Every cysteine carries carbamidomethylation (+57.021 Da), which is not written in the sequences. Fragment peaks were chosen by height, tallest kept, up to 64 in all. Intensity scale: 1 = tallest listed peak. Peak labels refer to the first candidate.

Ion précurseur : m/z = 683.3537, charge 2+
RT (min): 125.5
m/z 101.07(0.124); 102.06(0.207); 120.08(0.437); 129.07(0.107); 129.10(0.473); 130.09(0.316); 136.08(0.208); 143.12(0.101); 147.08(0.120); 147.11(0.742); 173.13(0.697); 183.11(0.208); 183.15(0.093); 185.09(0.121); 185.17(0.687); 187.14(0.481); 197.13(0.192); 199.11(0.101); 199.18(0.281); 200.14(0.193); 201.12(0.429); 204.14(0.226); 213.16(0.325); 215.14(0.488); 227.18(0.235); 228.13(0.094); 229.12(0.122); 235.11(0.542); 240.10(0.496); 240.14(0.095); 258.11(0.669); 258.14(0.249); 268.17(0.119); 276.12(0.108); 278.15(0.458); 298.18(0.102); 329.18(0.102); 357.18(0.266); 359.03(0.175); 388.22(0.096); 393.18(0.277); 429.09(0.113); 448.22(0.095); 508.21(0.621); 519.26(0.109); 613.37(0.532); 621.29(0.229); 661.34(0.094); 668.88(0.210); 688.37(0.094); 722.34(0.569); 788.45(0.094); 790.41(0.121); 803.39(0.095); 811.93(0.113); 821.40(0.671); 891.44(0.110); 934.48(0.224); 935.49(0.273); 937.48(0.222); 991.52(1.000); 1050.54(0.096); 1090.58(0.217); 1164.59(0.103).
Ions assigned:
y1 +K	147.11
y2 +M	278.15
y3 +D	393.18
y4 +N[Deamidated]	508.21
y5 +L	621.29
y6 +T	722.34
y7 +V	821.40
y8 +L	934.48
y9 +G	991.52
y10 +V	1090.58
b3 +SST	276.12
y1-H2O	129.10
y1-NH3	130.09
y7-H2O	803.39
b3-H2O	258.11
b4-H2O	357.18
a2	147.08
internal TVG-H2O	240.14
internal TVG	258.14
Call: SSTVGLVTLN[Deamidated]DMK
Match confidence: 0.99
Modifications: deamidation on N10 | Molecular formula: C57H100N14O22S | Mass error: +5.2 ppm | Share of listed intensity explained: 42% | Measured neutral mass: 1364.693 Da | Stretches of unproven order: S1-T3

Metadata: In terms of species, the sample is from Homo sapiens. Conditions of this sample: material: colorectal tissue, microdissected cells (FFPE); clinical group: adenoma. Digestion of the proteins employed trypsin. Fragmentation | HCD.